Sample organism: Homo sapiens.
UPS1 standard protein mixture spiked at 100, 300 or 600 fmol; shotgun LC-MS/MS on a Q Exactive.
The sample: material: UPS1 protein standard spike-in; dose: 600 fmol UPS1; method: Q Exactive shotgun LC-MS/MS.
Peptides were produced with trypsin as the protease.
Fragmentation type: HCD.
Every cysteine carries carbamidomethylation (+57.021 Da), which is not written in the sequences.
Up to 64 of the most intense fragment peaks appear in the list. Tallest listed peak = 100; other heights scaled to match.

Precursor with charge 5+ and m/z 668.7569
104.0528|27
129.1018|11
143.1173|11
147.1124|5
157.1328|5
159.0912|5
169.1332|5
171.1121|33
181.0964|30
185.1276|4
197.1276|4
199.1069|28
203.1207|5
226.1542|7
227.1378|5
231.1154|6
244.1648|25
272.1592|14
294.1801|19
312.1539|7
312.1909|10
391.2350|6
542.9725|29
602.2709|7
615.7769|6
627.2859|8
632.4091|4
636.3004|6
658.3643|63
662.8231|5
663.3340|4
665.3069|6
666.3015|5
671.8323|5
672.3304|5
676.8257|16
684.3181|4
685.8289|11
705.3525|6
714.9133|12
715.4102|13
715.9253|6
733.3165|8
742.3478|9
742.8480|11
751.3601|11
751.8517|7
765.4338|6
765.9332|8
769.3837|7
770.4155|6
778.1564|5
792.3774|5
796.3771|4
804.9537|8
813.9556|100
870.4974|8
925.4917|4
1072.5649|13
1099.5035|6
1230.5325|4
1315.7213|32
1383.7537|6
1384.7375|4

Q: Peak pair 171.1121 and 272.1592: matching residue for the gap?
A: The difference is 101.0471, which corresponds to threonine (T), residue mass 101.0477.

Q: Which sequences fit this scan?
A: VATPVDWKDGDSVMVLPTIPEEEAKKLFPK
Match probability: 99%

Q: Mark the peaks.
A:
y1: 147.1124
y2: 244.1648
y3: 391.2350
y5: 632.4091
y11: 1315.7213
y11^2: 658.3643
y12^2: 714.9133
y13^2: 765.4338
y14^2: 813.9556
y14^3: 542.9725
y15^2: 870.4974
b2: 171.1121
b3: 272.1592
b7: 769.3837
b12^2: 636.3004
b13^2: 685.8289
y1-H2O: 129.1018
y2-H2O: 226.1542
y2-NH3: 227.1378
y14-H2O^2: 804.9537
b12-H2O^2: 627.2859
b13-H2O^2: 676.8257
b14-H2O^2: 742.3478
b15-NH3^2: 792.3774
a2: 143.1173
internal PV-CO: 169.1332
internal TP-H2O: 181.0964
internal PV: 197.1276
internal TP: 199.1069
internal VM-CO: 203.1207
internal VM: 231.1154
internal LPT-H2O: 294.1801
internal PVD: 312.1539
internal LPT: 312.1909
internal PEEEAK: 684.3181
Imm-M: 104.0528
Imm-W: 159.0912
y12^2 13C: 715.4102
b14-H2O^2 13C: 742.8480
y13^2 13C: 765.9332

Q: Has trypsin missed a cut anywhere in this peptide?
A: 3 (after K8, K25 and K26).